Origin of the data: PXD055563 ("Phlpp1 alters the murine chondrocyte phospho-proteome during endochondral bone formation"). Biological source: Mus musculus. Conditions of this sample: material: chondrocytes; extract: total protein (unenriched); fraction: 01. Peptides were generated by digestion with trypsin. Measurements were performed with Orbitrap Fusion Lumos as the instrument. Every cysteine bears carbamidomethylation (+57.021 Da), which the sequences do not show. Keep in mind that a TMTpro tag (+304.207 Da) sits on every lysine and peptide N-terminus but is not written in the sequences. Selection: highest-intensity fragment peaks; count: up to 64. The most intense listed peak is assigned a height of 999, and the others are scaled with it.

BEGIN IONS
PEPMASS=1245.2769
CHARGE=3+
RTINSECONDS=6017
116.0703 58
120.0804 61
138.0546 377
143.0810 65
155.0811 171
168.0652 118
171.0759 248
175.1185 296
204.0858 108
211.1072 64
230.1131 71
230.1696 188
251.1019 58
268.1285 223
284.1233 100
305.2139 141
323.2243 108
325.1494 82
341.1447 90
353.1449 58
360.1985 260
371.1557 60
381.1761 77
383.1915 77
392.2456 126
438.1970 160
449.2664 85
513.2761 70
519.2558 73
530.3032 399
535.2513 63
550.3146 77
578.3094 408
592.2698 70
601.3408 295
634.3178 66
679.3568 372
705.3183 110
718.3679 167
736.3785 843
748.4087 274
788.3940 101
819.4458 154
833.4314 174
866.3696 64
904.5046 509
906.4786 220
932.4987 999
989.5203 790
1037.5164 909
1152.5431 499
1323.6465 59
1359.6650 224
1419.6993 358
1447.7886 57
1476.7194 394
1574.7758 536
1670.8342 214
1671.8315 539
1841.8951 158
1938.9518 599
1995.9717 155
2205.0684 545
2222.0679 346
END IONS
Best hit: SGETGPVGP(ox)P(ox)GSP(ox)GPP(ox)GPP(ox)GPPGPGIDMSAFAGLGQR
Chance of being right: 0.45
Other contenders: SGETGPVGP(ox)P(ox)GSP(ox)GPPGPP(ox)GPP(ox)GPGIDMSAFAGLGQR (0.15); anything else (0.40)
The peaks do not settle the modification site.
Observed mass: 3732.809 Da
Peak annotations (best match):
120.0804 imm(F)
143.0810 internal GP(ox)-CO
155.0811 internal GP
171.0759 internal GP(ox)
175.1185 y(1)
211.1072 internal PP(ox)
268.1285 internal P(ox)GP
284.1233 internal GP(ox)P(ox)
305.2139 whole tag
325.1494 internal GPP(ox)G
341.1447 internal GP(ox)P(ox)G
360.1985 y(3)
371.1557 internal P(ox)P(ox)GS
381.1761 internal P(ox)GPP(ox)
383.1915 internal VGP(ox)P(ox)
392.2456 b(1)
438.1970 internal P(ox)GPP(ox)G
449.2664 b(2)
513.2761 y(5)-NH3
519.2558 internal PP(ox)GPPG
530.3032 y(5)
535.2513 internal P(ox)GPP(ox)GP
550.3146 a(3)
578.3094 b(3)
601.3408 y(6)
679.3568 b(4)
718.3679 b(5)-H2O
736.3785 b(5)
748.4087 y(7)
819.4458 y(8)
833.4314 b(6)
904.5046 a(7)
906.4786 y(9)
932.4987 b(7)
989.5203 b(8)
1037.5164 y(10)
1152.5431 y(11)
1359.6650 b(12)
1419.6993 y(14)
1476.7194 y(15)
1670.8342 y(17)
2205.0684 y(23)